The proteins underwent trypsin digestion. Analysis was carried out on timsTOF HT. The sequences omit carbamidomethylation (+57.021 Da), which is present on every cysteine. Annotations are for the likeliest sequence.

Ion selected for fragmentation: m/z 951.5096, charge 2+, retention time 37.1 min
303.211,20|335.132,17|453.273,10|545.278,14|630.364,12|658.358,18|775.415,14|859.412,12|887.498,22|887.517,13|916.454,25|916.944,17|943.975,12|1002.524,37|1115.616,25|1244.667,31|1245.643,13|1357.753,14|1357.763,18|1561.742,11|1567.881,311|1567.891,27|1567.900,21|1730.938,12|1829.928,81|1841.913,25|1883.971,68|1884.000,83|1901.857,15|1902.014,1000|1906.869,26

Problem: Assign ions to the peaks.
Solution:
303.211 y2
335.132 b3
453.273 internal PIIE
545.278 b5
630.364 a6
658.358 b6
887.498 y7
1002.524 y8
1115.616 y9
1244.667 y10
1357.753 y11
1567.881 y13
1730.938 y14
1902.014 precursor

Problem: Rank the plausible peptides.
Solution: NGYPIIELDINKNDKR - 99%

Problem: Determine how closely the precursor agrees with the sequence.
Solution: The error is +2.1 ppm relative to the theoretical m/z of 951.5076.

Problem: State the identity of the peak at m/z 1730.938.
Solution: mz=1730.938; ion=y14; description=the last 14 residues (YPIIELDINKNDKR), charge 1+

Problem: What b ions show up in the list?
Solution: b3, b5 and b6.